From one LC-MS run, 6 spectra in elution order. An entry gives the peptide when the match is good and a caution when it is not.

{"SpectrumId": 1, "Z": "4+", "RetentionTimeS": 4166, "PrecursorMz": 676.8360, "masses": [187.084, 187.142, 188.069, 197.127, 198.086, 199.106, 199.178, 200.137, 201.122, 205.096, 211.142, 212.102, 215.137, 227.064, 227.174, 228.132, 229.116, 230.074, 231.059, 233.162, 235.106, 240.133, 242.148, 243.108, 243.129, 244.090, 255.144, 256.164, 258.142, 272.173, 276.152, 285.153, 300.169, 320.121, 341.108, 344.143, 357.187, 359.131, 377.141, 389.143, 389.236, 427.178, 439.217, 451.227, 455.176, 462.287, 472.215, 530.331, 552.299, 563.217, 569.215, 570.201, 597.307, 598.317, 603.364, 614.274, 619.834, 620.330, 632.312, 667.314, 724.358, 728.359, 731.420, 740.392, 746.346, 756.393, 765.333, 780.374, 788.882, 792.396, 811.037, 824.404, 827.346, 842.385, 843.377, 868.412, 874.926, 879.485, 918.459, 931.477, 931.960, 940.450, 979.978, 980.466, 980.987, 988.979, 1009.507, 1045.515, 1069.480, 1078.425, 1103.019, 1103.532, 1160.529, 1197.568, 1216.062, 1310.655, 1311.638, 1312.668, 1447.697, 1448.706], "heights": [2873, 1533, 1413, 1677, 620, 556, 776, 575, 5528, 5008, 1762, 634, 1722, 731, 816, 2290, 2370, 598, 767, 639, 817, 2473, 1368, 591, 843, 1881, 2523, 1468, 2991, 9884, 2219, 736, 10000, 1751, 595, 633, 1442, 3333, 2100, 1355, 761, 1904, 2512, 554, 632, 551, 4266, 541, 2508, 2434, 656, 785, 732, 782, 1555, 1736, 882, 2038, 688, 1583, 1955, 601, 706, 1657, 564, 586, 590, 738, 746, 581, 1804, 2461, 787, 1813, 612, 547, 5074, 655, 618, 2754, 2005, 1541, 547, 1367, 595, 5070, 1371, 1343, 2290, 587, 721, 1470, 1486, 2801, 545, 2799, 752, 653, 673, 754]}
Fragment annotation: [(256.164, "b3"), (258.142, "y2-H2O"), (276.152, "y2"), (285.153, "internal GVQ"), (344.143, "internal DDI"), (439.217, "y3"), (451.227, "internal AEHL"), (552.299, "y4"), (614.274, "b6"), (667.314, "y5"), (724.358, "y11(2+)"), (780.374, "y12-NH3(2+)"), (788.882, "y12(2+)"), (824.404, "y13(2+)"), (827.346, "y6"), (842.385, "b8"), (874.926, "y14(2+)"), (931.477, "y15(2+)"), (940.450, "y7"), (979.978, "y16-H2O(2+)"), (980.466, "y16-NH3(2+)"), (988.979, "y16(2+)"), (1045.515, "y17(2+)"), (1069.480, "y8"), (1103.019, "y18(2+)"), (1160.529, "y19(2+)"), (1197.568, "y9"), (1216.062, "y20-NH3(2+)"), (1310.655, "y10"), (1447.697, "y11"), (1448.706, "y11 isotope")]
Peptide: VGVQDDIDLTAEHLKELC(cam)DLYEK as its M+1 isotope
Estimated confidence: very strong
Mods: carbamidomethylation on C18
Bond coverage: 19 of 22
Source protein: pyruvate, phosphate dikinase (PTTT1_LOCUS15500, A0A8J9X186)
Neutral mass: 2703.315 Da (M+1 peak)

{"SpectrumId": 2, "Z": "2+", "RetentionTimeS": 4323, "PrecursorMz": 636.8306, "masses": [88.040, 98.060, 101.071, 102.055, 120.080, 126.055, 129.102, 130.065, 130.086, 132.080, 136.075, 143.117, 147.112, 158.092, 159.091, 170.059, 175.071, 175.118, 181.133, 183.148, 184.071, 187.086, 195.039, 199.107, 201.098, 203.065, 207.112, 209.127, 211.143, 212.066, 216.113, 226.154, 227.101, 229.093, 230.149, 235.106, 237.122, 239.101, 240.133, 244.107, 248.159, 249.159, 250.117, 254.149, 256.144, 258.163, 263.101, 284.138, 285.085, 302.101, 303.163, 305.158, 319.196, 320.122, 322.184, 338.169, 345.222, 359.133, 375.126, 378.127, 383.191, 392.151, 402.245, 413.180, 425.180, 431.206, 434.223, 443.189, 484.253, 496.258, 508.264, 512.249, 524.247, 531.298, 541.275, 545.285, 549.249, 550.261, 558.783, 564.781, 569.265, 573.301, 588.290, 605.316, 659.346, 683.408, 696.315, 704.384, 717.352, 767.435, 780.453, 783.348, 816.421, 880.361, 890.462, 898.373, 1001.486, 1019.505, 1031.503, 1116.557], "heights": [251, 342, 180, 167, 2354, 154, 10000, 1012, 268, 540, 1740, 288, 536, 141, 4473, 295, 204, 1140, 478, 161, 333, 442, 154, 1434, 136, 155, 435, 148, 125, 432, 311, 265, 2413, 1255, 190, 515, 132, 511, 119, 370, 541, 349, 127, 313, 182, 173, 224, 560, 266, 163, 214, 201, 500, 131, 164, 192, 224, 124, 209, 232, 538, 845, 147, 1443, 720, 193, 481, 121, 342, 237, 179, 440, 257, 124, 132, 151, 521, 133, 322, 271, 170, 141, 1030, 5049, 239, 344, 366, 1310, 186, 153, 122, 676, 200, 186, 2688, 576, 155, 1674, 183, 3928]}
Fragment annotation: [(102.055, "immonium E"), (120.080, "immonium F"), (129.102, "a1"), (158.092, "y1-NH3"), (159.091, "immonium W"), (175.118, "y1"), (199.107, "internal PE-CO"), (226.154, "a2"), (227.101, "internal PE"), (254.149, "b2"), (256.144, "internal PW-CO"), (284.138, "internal PW"), (303.163, "y4(2+)"), (305.158, "y2-NH3"), (322.184, "y2"), (383.191, "b3"), (413.180, "internal PEW"), (431.206, "internal PWF"), (508.264, "y3"), (512.249, "internal PEWV"), (541.275, "a4"), (558.783, "y8(2+)"), (569.265, "b4"), (588.290, "y4-NH3"), (605.316, "y4"), (704.384, "y5"), (890.462, "y6"), (1001.486, "y7-H2O"), (1019.505, "y7"), (1116.557, "y8")]
Peptide: (cam)-VPEWVPWFR
Estimated confidence: strong
Mods: carbamidomethylation on the N-terminus
Bond coverage: 8 of 8
Source protein: Uncharacterized protein (PTTT1_LOCUS15981, A0A8J9SJA6)
Neutral mass: 1271.647 Da

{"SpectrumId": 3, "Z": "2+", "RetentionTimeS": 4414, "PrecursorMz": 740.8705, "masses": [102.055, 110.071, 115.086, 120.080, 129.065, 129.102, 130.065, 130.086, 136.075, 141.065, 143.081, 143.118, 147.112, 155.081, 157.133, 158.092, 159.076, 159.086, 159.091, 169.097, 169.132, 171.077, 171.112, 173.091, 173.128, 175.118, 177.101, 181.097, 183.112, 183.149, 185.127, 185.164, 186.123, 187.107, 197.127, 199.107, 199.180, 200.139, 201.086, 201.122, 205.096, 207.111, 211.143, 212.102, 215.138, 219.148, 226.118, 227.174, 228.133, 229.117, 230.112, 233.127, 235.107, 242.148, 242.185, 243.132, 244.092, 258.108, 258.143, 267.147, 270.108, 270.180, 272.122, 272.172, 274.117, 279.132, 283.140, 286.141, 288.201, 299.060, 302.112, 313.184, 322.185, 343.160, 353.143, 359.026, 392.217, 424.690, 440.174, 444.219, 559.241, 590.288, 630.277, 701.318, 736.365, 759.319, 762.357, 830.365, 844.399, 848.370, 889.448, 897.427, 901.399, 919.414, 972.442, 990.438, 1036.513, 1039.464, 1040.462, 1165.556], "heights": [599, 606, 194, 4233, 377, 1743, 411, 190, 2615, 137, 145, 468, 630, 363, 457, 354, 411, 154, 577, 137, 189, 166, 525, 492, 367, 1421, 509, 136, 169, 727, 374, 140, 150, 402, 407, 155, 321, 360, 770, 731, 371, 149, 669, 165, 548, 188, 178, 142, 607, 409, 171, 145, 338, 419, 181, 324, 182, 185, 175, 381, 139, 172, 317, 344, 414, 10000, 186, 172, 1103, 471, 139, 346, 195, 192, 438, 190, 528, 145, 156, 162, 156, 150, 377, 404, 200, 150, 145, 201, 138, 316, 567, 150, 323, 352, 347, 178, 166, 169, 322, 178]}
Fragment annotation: [(102.055, "immonium E"), (115.086, "internal AA-CO"), (120.080, "immonium F"), (129.065, "internal GA"), (136.075, "immonium Y"), (143.081, "internal AA"), (143.118, "internal AV-CO"), (171.112, "internal AV"), (173.091, "a2"), (183.149, "internal LP-CO"), (201.086, "b2"), (211.143, "internal LP"), (212.102, "internal GAT-H2O"), (230.112, "internal GAT"), (242.148, "internal AAV"), (258.108, "internal AEG"), (272.122, "b3"), (279.132, "y2"), (313.184, "internal AAAV"), (392.217, "y3"), (440.174, "b5-H2O"), (630.277, "b7"), (759.319, "b8-H2O"), (830.365, "b9-H2O"), (848.370, "b9"), (901.399, "b10-H2O"), (919.414, "b10"), (972.442, "b11-H2O"), (990.438, "b11")]
Peptide: AEAEGATFAAAVLPY
Estimated confidence: very strong
Mods: none
Bond coverage: 8 of 14
Source protein: Iron starvation induced protein (ISIP2A, B7FYL2)
Neutral mass: 1479.726 Da
Cleavage: one end was not made by the enzyme

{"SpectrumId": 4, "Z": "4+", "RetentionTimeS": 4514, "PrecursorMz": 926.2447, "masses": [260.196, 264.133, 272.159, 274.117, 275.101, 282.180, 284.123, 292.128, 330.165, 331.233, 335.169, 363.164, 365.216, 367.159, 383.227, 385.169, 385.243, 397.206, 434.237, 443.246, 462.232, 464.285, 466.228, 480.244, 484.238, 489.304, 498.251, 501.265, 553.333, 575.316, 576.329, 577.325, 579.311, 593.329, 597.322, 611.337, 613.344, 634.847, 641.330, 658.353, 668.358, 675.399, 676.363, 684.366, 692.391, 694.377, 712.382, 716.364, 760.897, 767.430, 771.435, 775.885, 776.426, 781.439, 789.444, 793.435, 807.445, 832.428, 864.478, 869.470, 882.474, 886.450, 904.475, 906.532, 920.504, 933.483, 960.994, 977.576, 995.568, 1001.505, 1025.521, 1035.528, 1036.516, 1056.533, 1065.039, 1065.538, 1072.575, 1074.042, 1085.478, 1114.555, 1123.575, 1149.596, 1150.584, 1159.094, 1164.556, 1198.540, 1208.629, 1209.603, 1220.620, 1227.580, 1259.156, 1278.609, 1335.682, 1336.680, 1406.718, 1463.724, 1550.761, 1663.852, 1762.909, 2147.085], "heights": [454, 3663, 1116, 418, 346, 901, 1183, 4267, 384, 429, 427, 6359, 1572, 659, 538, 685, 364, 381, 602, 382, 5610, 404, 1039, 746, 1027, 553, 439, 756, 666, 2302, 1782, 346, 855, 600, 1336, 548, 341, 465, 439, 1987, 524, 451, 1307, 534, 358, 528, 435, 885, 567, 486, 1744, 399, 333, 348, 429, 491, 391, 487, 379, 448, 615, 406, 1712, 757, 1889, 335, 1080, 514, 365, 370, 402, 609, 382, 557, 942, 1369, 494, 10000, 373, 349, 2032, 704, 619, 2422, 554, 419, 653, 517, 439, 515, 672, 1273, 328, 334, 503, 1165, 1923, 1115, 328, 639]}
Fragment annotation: [(260.196, "y2"), (264.133, "a2"), (272.159, "internal TVA"), (274.117, "b2-H2O"), (282.180, "internal PAL"), (284.123, "internal DPA"), (292.128, "b2"), (330.165, "internal TLD"), (331.233, "y3"), (335.169, "a3"), (363.164, "b3"), (383.227, "internal PALT"), (385.169, "internal PEGT"), (385.243, "internal AVLT"), (397.206, "internal LDPA"), (434.237, "a4"), (443.246, "internal LTLD"), (462.232, "b4"), (484.238, "internal PEGTV"), (489.304, "y5"), (553.333, "internal PALTVA"), (575.316, "b5"), (576.329, "y6"), (597.322, "internal PEGTVI"), (658.353, "b6-H2O"), (675.399, "y7"), (676.363, "b6"), (716.364, "y22(3+)"), (771.435, "b7-H2O"), (775.885, "y16(2+)"), (789.444, "b7"), (832.428, "y17(2+)"), (904.475, "b8"), (920.504, "y10"), (933.483, "y29(3+)"), (960.994, "y20(2+)"), (1025.521, "y21(2+)"), (1035.528, "y11"), (1065.039, "y22-H2O(2+)"), (1065.538, "y22-NH3(2+)"), (1072.575, "b10"), (1074.042, "y22(2+)"), (1114.555, "y23-H2O(2+)"), (1123.575, "y23(2+)"), (1150.584, "y24-NH3(2+)"), (1159.094, "y24(2+)"), (1164.556, "y12"), (1208.629, "y25(2+)"), (1259.156, "y26(2+)"), (1278.609, "y13"), (1406.718, "y14"), (1463.724, "y15"), (1550.761, "y16"), (1663.852, "y17"), (1762.909, "y18"), (2147.085, "y22")]
Peptide: (cam)-SFAVLTLDPALTVAVPEGTVISGKNEDGSTVSGTALK
Estimated confidence: moderate
Neutral mass: 3700.950 Da

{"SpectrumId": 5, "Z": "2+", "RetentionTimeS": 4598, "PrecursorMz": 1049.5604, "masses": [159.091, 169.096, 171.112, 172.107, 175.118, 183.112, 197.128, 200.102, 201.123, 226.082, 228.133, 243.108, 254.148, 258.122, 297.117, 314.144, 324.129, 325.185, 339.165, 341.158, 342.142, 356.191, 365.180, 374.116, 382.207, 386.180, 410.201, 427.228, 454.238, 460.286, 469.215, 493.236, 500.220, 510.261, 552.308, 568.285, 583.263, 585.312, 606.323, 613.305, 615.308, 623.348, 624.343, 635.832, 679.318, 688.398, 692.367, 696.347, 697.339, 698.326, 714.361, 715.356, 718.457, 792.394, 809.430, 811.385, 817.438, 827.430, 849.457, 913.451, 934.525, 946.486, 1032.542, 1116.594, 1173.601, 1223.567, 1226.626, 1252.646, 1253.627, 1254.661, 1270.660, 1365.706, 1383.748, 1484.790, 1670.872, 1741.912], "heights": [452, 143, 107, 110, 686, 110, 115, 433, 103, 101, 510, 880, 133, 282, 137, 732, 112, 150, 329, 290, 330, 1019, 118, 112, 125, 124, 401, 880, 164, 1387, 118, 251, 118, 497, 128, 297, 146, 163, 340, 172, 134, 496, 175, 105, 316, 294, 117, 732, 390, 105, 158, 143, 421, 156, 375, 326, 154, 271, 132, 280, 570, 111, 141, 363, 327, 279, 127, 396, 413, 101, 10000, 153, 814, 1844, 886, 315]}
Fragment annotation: [(159.091, "immonium W"), (171.112, "internal GL"), (172.107, "internal QA-CO"), (175.118, "y1"), (200.102, "internal QA"), (228.133, "b2"), (243.108, "internal NQ"), (258.122, "internal AW"), (314.144, "internal NQA"), (325.185, "internal IPGG"), (339.165, "b3-NH3"), (356.191, "b3"), (386.180, "internal QAW"), (410.201, "b4-NH3"), (427.228, "b4"), (460.286, "y4"), (500.220, "internal NQAW"), (585.312, "a5"), (613.305, "b5"), (635.832, "y12(2+)"), (688.398, "y6"), (692.367, "y13(2+)"), (696.347, "b6-H2O"), (697.339, "b6-NH3"), (714.361, "b6"), (809.430, "b7-H2O"), (817.438, "y7"), (827.430, "b7"), (946.486, "y8"), (1116.594, "y10"), (1173.601, "y11"), (1252.646, "y12-H2O"), (1253.627, "y12-NH3"), (1270.660, "y12"), (1383.748, "y13"), (1484.790, "y14"), (1670.872, "y15"), (1741.912, "y16")]
Peptide: LNQAWTIPGGLEELDTIAR as its M+1 isotope
Estimated confidence: strong
Mods: none
Bond coverage: 13 of 18
Source protein: Uncharacterized protein (PTTT1_LOCUS10965, A0A8J9S1B2)
Neutral mass: 2097.106 Da (M+1 peak)

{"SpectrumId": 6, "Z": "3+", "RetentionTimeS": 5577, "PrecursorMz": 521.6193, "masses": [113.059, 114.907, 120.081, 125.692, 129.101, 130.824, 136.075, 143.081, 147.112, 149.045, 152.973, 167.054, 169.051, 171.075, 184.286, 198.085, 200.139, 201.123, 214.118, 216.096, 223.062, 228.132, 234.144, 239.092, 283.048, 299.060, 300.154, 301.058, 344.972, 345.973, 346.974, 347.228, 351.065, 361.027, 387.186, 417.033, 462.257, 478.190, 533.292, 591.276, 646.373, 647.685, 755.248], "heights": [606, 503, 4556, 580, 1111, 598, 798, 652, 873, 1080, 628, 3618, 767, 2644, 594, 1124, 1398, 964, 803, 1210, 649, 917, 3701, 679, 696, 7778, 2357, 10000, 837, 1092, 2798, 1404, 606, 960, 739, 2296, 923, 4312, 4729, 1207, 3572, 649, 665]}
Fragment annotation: [(120.081, "immonium F"), (129.101, "y1-H2O"), (147.112, "y1"), (198.085, "b2-H2O"), (216.096, "b2"), (234.144, "y2"), (300.154, "internal LAD"), (347.228, "y3"), (387.186, "internal ADLS"), (462.257, "y4"), (478.190, "b4"), (533.292, "y5"), (591.276, "b5"), (646.373, "y6")]
Peptide: (cam)-GTFDLVNILADLSK
Estimated confidence: moderate
Neutral mass: 1561.836 Da

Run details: The sample derives from Phaeodactylum tricornutum. Sample conditions: material: cells. Digestion: trypsin. Instrument for these spectra: Q Exactive Plus.